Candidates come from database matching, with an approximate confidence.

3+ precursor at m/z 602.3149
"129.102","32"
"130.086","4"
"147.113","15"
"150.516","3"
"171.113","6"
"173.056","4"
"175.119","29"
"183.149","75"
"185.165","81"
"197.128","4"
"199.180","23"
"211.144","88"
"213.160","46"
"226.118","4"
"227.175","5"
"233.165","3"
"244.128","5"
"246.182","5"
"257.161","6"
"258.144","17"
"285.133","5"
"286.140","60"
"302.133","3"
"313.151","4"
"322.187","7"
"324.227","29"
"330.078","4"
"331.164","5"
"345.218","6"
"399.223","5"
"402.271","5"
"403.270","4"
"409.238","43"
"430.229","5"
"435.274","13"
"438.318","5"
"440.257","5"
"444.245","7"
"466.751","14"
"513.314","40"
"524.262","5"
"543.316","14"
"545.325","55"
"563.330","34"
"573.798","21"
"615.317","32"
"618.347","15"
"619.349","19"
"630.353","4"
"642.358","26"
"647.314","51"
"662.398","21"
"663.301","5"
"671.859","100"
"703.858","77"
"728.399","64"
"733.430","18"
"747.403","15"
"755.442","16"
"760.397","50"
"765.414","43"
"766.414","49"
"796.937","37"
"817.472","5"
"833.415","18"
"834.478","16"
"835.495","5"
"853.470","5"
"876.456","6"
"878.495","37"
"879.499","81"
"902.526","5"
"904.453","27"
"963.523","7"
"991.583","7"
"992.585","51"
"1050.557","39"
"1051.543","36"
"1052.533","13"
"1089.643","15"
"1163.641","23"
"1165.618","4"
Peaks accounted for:
- y1+ +R, 175.119
- y6+, 817.472
- y6++, 409.238
- y7++ +D, 466.751
- y8++ +D, 524.262
- y9++ +V, 573.798
- y10++ +M(ox), 647.314
- y11++ +I, 703.858
- y12++ +L, 760.397
- b2+ +DG, 173.056
- b3+ +L, 286.140
- b4+ +L, 399.223
- y10-CH4SO++, 615.317
- y11-CH4SO++, 671.859
- y12-CH4SO++, 728.399
- a3+, 258.144
ID: DGLLIM(ox)VDDERFPLR
Probability: 99%
Other candidates: none in contention
Modifications: oxidation on M6
Elemental formula: C79H129N21O25S
Theoretical neutral mass: 1803.9189 Da
Intensity explained: 30%
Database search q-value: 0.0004
Protein: Sulfate adenylyltransferase subunit 2 (cysD, A1BAB5)
Species: Paracoccus denitrificans
Stretches of unproven order: D1-G2, E10-L14
Further peaks fit a co-eluting peptide: VLVSDKLSETAVQIFR (3+, m/z 602.34): b2+ 213.160, y2+ 322.187, y3+ 435.274, y4+ 563.330, y5+ 662.398, y6+ 733.430, y7+ 834.478, y8+ 963.523, y9+ 1050.557, y10+ 1163.641

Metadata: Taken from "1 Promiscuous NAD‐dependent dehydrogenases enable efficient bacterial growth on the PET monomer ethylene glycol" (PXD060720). Taxon: Paracoccus denitrificans SD1. Sample details: material: cells. Cleaved with trypsin. MS instrument: Orbitrap Exploris 480 | fragmentation: HCD.